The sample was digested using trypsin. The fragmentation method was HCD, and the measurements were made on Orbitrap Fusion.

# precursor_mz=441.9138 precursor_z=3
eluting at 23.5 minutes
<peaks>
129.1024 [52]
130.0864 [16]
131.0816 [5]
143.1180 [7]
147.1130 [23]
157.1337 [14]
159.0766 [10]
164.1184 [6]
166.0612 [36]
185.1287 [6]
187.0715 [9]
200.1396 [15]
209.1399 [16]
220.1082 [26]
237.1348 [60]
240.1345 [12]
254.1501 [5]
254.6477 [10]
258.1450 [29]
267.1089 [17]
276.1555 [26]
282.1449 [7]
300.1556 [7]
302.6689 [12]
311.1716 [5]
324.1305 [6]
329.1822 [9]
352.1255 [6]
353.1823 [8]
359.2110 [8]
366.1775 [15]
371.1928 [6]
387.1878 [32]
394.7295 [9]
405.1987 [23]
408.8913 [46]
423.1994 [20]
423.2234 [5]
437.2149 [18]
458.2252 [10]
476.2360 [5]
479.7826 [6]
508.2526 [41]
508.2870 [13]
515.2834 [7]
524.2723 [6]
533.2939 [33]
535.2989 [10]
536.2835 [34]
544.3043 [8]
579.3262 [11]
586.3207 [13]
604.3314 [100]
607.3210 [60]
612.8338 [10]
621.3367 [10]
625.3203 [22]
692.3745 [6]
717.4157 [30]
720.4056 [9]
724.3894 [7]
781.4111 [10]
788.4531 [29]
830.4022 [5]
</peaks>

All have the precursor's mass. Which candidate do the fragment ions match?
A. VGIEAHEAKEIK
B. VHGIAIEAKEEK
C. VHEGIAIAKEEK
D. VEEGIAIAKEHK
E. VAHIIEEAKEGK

Candidate C. Looking at matched b and y ions, we get 5 for A, 10 for B, 19 for C, 2 for D and 2 for E.

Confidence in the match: 0.99
Identified fragments: 129.10: y1-H2O, 130.09: y1-NH3, 147.11: y1, 157.13: IA-CO internal, 159.08: EG-CO internal, 185.13: IA internal, 187.07: EG internal, 200.14: AK internal, 209.14: a2, 237.13: b2, 258.15: y2-H2O, 267.11: HE internal, 276.16: y2, 282.14: EGI-H2O internal, 300.16: EGI internal, 302.67: y5++, 311.17: AKE-H2O internal, 324.13: HEG internal, 329.18: AKE internal, 359.21: y6++, 366.18: b3, 371.19: EGIA internal, 387.19: y3-H2O, 394.73: y7++, 405.20: y3, 408.89: y11+++, 423.20: b4, 437.21: HEGI internal, 458.23: AKEE internal, 479.78: y9++, 508.29: a5, 515.28: y4-H2O, 533.29: y4, 535.30: y10-H2O++, 536.28: b5, 544.30: y10++, 579.33: a6, 586.32: y5-H2O, 604.33: y5, 607.32: b6, 612.83: y11++, 717.42: y6, 720.41: b7, 788.45: y7